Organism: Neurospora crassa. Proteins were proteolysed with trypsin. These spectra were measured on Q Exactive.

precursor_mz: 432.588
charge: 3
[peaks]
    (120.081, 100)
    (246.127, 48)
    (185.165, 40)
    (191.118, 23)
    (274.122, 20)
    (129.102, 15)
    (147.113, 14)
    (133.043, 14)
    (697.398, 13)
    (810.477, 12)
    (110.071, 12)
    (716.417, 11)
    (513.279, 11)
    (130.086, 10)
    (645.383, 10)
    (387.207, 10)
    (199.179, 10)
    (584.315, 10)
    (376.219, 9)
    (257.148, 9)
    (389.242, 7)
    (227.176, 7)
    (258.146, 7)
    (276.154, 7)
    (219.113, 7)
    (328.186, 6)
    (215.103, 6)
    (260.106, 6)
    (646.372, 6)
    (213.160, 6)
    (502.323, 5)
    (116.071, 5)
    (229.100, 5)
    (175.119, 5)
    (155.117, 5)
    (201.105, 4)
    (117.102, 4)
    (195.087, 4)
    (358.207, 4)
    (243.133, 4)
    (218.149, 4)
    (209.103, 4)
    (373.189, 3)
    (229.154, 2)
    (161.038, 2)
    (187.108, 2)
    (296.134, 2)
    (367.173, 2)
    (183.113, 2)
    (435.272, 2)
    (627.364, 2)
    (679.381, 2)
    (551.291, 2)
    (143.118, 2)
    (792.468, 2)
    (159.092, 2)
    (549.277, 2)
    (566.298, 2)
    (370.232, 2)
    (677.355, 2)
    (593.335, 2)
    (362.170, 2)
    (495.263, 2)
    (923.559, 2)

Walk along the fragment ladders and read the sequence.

The precursor ion at m/z 432.588 carries charge 3+, so its neutral mass is 1294.742 Da.

We read the y series from the C-terminus, starting from water plus a proton (19.018):
y1 147.113: +128.095 = K
y2 218.149: +71.036 = A
y4 376.219: +158.070 = possibly A + S, or G + T
y5 513.279: +137.060 = H
y6 584.315: +71.036 = A
y7 697.398: +113.083 = L/I
y8 810.477: +113.079 = L/I
y9 923.559: +113.082 = L/I
The last y ion falls 372.19 short of MH+, which corresponds to a gap (residues unknown)

b series from the N-terminal end, starting value H+ (1.007):
b2 213.160: +212.153 = possibly L/I + V
b3 373.189: +160.029 = C(+57.02)

From these steps alone: (212.153 Da)C[+57.0215]LLLAH(158.070 Da)AK. Read L as L or I.

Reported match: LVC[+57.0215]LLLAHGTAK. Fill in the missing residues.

212.153: LV, 212.152 by calculation
158.070: GT, 158.069 by calculation
The peptide's calculated mass is 1294.743 Da.

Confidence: confident, 99%
What each peak is: 147.113 (y1), 218.149 (y2), 376.219 (y4), 513.279 (y5), 584.315 (y6), 697.398 (y7), 810.477 (y8), 923.559 (y9), 213.160 (b2), 373.189 (b3), 129.102 (y1-18), 130.086 (y1-17), 358.207 (y4-18), 495.263 (y5-18), 566.298 (y6-18), 679.381 (y7-18), 792.468 (y8-18), 185.165 (a2), 296.134 (HGT internal), 367.173 (AHGT internal), 387.207 (C[+57.0215]LL internal), 435.272 (LLAH internal), 110.071 (immonium H), 133.043 (immonium C(cam))